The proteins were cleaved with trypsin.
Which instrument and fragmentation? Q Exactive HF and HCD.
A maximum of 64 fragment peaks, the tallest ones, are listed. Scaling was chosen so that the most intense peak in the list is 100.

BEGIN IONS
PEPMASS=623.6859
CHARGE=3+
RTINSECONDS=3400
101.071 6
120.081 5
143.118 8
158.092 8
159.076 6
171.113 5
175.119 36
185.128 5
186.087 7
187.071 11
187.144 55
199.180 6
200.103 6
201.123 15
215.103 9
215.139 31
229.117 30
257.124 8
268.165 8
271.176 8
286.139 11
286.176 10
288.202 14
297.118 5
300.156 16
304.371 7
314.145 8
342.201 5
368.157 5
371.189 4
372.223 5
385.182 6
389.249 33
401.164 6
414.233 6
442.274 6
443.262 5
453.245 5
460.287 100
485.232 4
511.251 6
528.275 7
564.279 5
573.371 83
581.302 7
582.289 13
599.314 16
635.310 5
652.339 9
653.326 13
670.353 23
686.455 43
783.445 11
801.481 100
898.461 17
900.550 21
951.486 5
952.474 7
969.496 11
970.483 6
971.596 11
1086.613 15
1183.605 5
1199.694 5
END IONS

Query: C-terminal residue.
Arginine, written R.

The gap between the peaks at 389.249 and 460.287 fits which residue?
Gap 71.038: alanine (A), residue mass 71.037.

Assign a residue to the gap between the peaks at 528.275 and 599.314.
The spacing comes out at 71.039. That corresponds to alanine (A), residue mass 71.037.

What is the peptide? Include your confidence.
TLAQNAALDAVDLLATLR, probability 99%

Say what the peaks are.
175.119 -> y1+ | 288.202 -> y2+ | 389.249 -> y3+ | 460.287 -> y4+ | 573.371 -> y5+ | 686.455 -> y6+ | 801.481 -> y7+ | 900.550 -> y8+ | 1086.613 -> y10+ | 1199.694 -> y11+ | 215.139 -> b2+ | 286.176 -> b3+ | 414.233 -> b4+ | 528.275 -> b5+ | 599.314 -> b6+ | 670.353 -> b7+ | 898.461 -> b9+ | 969.496 -> b10+ | 158.092 -> y1-NH3+ | 271.176 -> y2-NH3+ | 372.223 -> y3-NH3+ | 442.274 -> y4-H2O+ | 443.262 -> y4-NH3+ | 268.165 -> b3-H2O+ | 511.251 -> b5-NH3+ | 581.302 -> b6-H2O+ | 582.289 -> b6-NH3+ | 652.339 -> b7-H2O+ | 653.326 -> b7-NH3+ | 951.486 -> b10-H2O+ | 952.474 -> b10-NH3+ | 187.144 -> a2+ | 143.118 -> AV-CO internal | 159.076 -> DA-CO internal | 171.113 -> AV internal | 185.128 -> LA internal | 186.087 -> NA internal | 187.071 -> DA internal | 200.103 -> AQ internal | 201.123 -> LD-CO internal | 215.103 -> VD internal | 229.117 -> LD internal | 257.124 -> NAA internal | 286.139 -> DAV internal | 300.156 -> ALD internal | 314.145 -> AQN internal | 342.201 -> DLL internal | 371.189 -> AALD internal | 385.182 -> AQNA internal | 401.164 -> DAVD internal | 101.071 -> immonium Q

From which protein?
T-complex protein 1 subunit alpha (PCOR1329_LOCUS52851, A0ABN9V0R7, Prorocentrum cordatum), residues 454 to 471.

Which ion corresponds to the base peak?
m/z 460.287 is due to y4+, that is, the last 4 residues (ATLR), charge 1+.